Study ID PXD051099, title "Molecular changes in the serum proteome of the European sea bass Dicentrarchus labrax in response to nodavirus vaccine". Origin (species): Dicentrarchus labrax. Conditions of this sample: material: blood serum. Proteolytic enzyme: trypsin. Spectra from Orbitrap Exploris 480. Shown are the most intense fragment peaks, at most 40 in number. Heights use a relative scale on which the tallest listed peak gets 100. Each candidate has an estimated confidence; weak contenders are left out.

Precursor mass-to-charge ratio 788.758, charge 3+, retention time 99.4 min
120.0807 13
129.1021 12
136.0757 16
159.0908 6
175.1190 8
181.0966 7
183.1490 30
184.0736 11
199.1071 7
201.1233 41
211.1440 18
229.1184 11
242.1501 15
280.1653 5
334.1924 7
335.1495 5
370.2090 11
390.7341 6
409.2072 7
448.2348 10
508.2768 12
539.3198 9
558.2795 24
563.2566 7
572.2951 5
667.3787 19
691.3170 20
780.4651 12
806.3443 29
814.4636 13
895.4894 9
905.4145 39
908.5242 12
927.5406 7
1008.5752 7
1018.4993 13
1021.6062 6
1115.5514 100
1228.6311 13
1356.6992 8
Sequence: N(+0.98)LPTVLQQIQLPIVDQDIC(+57.02)R 98%
Formula: C103H174N28O33S; Theoretical neutral mass: 2363.2519 Da; Organism: Dicentrarchus labrax
Fragment annotation:
175.1190 → y1
181.0966 → internal PT-H2O
183.1490 → internal LP-CO
199.1071 → internal PT
201.1233 → a2
211.1440 → internal LP
229.1184 → b2
242.1501 → internal LQ
335.1495 → y2
370.2090 → internal LQQ
409.2072 → b4-H2O
448.2348 → y3
508.2768 → b5-H2O
539.3198 → internal PTVLQ
558.2795 → y9++
563.2566 → y4
667.3787 → internal PTVLQQ
691.3170 → y5
806.3443 → y6
895.4894 → b8
905.4145 → y7
1008.5752 → b9
1018.4993 → y8
1115.5514 → y9
1228.6311 → y10
1356.6992 → y11